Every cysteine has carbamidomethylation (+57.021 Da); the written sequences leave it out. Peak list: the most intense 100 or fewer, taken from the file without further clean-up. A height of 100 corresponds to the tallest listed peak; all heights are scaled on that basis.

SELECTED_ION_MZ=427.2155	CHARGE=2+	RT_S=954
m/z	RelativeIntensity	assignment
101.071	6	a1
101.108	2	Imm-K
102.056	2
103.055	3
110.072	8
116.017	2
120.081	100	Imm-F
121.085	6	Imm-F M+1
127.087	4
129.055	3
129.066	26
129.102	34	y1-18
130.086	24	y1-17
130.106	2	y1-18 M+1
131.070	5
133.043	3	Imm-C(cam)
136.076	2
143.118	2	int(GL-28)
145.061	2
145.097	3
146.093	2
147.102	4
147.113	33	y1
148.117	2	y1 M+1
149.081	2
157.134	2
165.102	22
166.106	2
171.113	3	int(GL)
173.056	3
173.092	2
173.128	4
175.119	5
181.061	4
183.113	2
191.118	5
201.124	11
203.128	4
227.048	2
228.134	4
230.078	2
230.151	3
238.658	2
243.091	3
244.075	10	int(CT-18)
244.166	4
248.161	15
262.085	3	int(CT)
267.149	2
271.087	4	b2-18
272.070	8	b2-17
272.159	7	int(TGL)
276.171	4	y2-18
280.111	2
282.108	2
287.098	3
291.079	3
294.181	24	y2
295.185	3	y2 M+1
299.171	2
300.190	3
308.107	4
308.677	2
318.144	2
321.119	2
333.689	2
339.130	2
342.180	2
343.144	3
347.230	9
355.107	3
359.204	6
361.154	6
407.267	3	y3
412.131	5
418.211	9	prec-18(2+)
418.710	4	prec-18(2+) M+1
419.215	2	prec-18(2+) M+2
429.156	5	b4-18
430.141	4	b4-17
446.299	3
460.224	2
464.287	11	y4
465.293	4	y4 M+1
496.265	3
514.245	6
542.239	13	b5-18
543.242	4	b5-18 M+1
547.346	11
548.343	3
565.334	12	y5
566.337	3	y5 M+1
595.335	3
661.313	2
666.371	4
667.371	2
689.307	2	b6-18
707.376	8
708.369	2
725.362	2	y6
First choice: QCTGLFK
Confidence: secure
Next best: none
Elemental formula: C37H60N10O11S
Explained intensity: 56%
Bond coverage: 6 of 6
Neutral mass: 852.416 Da
Order not shown by the fragments: none
Probably co-isolated: FCTVVTK/2 at m/z 427.73, with y2 248.161, b2 308.107, y3 347.230, y4 446.299, y5 547.346, y6 707.376

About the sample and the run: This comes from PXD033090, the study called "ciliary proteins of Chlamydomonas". Origin (species): Chlamydomonas reinhardtii. The protease here was trypsin. Tandem mass spectra were obtained on Q Exactive HF by means of HCD fragmentation.